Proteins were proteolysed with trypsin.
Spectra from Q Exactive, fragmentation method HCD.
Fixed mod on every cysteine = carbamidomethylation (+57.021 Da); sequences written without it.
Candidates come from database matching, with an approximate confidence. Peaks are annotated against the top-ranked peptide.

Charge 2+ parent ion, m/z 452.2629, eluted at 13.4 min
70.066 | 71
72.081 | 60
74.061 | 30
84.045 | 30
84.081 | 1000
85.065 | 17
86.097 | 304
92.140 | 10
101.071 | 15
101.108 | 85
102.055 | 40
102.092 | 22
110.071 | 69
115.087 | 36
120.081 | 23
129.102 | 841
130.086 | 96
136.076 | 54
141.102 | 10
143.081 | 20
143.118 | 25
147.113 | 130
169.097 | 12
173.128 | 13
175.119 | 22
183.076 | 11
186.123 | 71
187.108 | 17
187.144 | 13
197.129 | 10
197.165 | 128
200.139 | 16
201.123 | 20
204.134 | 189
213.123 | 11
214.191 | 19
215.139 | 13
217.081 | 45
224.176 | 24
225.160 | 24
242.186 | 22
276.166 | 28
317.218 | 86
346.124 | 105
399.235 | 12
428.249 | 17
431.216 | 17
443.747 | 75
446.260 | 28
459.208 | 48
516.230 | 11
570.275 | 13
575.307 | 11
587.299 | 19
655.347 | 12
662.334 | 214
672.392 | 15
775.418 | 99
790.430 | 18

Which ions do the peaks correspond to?
Imm-E-H2O (84.045) | Imm-K-NH3 (84.081) | Imm-L/I (86.097) | a1 (101.108) | Imm-E (102.055) | y1-H2O (129.102) | y1-NH3 (130.086) | y1 (147.113) | y2-H2O (186.123) | y2-NH3 (187.108) | y2 (204.134) | a2 (214.191) | b2-H2O (224.176) | b2-NH3 (225.160) | b2 (242.186) | y3 (317.218) | int. SEE (346.124) | y4-H2O (428.249) | precursor-NH3++ (443.747) | y4 (446.260) | int. ISEE (459.208) | b5-NH3 (570.275) | y5 (575.307) | b5 (587.299) | y6 (662.334) | y7 (775.418)

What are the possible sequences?
- KISEEIGK: 99%

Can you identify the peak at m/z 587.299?
For m/z 587.299, the assignment is b5: the first 5 residues (KISEE), charge 1+.